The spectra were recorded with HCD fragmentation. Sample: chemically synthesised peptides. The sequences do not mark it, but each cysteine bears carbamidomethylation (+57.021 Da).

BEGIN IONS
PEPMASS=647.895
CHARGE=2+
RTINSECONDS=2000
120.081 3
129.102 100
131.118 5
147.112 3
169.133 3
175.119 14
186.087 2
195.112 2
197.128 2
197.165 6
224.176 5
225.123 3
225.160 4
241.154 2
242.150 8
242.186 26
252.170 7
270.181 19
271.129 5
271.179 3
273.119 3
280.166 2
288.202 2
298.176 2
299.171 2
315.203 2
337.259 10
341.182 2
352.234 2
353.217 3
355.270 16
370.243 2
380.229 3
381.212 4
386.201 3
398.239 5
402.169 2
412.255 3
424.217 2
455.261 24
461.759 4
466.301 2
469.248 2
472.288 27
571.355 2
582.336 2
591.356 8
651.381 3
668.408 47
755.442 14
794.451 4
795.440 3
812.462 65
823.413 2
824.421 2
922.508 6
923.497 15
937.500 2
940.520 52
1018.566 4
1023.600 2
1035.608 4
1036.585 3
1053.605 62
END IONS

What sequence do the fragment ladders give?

The 2+ precursor at m/z 647.895 corresponds to a neutral mass of 1293.775 Da.

In the y series, reading runs from the C-terminus and begins at water plus a proton (19.018):
y1 175.119: +156.101 = R
y2 288.202: +113.083 = L/I
y4 472.288: +184.086 = a gap that fits P + S (order open)
y5 571.355: +99.067 = V
y6 668.408: +97.053 = P
y7 755.442: +87.034 = S
y8 812.462: +57.020 = G
y9 940.520: +128.058 = Q
y10 1053.605: +113.085 = L/I
MH+ minus the last y ion: 241.18 = a gap that fits K + L/I (order open)

With a proton (1.007) as the starting point, the b ladder from the N-terminus reads:
b2 242.186: +241.179 = a gap that fits K + L/I (order open)
b3 355.270: +113.084 = L/I

Putting the steps together: <gap 241.179>LQGSPV<gap 184.086>LR. This is not a full sequence. I and L are not distinguished.

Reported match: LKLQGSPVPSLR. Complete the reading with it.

241.179 Da is LK, whose residues add up to 241.179.
184.086 Da is PS, whose residues add up to 184.085.
Peptide mass: 1293.777 Da (calculated).

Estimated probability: 99%
Assignments: 175.119 = y1, 288.202 = y2, 472.288 = y4, 571.355 = y5, 668.408 = y6, 755.442 = y7, 812.462 = y8, 940.520 = y9, 1053.605 = y10, 591.356 = y11 2+, 242.186 = b2, 355.270 = b3, 412.255 = b8 2+, 271.179 = y2-NH3, 455.261 = y4-NH3, 651.381 = y6-NH3, 794.451 = y8-H2O, 795.440 = y8-NH3, 922.508 = y9-H2O, 923.497 = y9-NH3, 461.759 = y9-H2O 2+, 1036.585 = y10-NH3, 224.176 = b2-H2O, 225.160 = b2-NH3, 337.259 = b3-H2O, 466.301 = b4-NH3, 169.133 = internal PV-CO, 186.087 = internal QG, 197.128 = internal PV, 242.150 = internal LQ, 273.119 = internal QGS, 280.166 = internal PSL-H2O, 298.176 = internal PSL, 299.171 = internal LQG, 341.182 = internal GSPV, 370.243 = internal KLQ, 381.212 = internal SPVP, 386.201 = internal LQGS